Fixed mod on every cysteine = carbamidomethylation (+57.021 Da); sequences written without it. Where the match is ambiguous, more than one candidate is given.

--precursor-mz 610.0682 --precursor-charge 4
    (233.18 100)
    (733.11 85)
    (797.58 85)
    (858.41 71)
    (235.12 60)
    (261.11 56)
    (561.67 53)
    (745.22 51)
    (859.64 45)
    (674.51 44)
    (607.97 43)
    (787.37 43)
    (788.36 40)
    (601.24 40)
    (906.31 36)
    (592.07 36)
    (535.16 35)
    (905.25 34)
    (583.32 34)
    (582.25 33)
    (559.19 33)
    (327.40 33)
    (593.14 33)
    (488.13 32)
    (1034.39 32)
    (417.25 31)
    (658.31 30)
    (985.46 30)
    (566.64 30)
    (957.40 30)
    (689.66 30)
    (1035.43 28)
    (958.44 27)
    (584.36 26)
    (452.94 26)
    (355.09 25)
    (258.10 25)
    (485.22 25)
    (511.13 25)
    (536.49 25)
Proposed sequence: FIVGPCAVESYEQVAEVAAAAKK
Confidence in the match: very high
Mods: only the fixed ones | Formula: C109H173N27O34S | Matched intensity: 47% | Backbone bonds with an ion: 12 of 22
Annotated peaks: 233.18 = a2; 733.11 = y14++; 797.58 = y15++; 858.41 = y9; 261.11 = b2; 745.22 = b7; 607.97 = y12++; 787.37 = y8; 559.19 = y6; 488.13 = y5; 417.25 = y4 or b4; 658.31 = y7; 957.40 = y10; 689.66 = y13++; 258.10 = y2-NH3

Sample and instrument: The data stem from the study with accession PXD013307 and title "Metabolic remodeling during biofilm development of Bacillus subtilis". This one is from Bacillus subtilis subsp. subtilis NCIB 3610 = ATCC 6051 = DSM 10. The sample: strain: NCIB 3610; material: pellicle biofilm cells; time: 32 h. Digested with trypsin. Fragmentation = HCD. Fragment masses are of low resolution, good to about 0.5 m/z.